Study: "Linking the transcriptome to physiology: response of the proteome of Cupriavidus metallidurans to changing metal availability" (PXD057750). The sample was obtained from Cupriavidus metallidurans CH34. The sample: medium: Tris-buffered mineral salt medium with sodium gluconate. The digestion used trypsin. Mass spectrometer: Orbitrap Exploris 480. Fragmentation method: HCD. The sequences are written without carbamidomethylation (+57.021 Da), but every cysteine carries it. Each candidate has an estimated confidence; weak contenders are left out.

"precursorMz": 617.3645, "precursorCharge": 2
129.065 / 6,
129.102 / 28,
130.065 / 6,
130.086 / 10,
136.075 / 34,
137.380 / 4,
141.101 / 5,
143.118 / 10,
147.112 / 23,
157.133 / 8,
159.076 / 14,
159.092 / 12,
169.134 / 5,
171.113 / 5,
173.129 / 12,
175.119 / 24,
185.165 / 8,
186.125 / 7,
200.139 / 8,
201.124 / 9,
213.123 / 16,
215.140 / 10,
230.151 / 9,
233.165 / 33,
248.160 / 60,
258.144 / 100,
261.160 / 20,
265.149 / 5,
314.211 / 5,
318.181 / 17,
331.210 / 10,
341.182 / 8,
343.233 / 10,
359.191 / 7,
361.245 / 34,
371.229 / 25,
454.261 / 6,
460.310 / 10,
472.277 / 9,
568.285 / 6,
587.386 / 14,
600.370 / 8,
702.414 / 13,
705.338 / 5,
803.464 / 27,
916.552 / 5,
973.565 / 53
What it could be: {"FLGITDISIVR": 0.99}
Mods: none
Theoretical neutral mass: 1232.7129 Da
Precursor mass error: +1.3 ppm
Share of listed intensity explained: 27%
Bond coverage: 6 of 10
Neutral mass: 1232.714 Da
Labelled peaks:
y9	973.565
a2	233.165
y7	803.464
y1	175.119
b2	261.160
b3	318.181
y5	587.386
y6	702.414
y8	916.552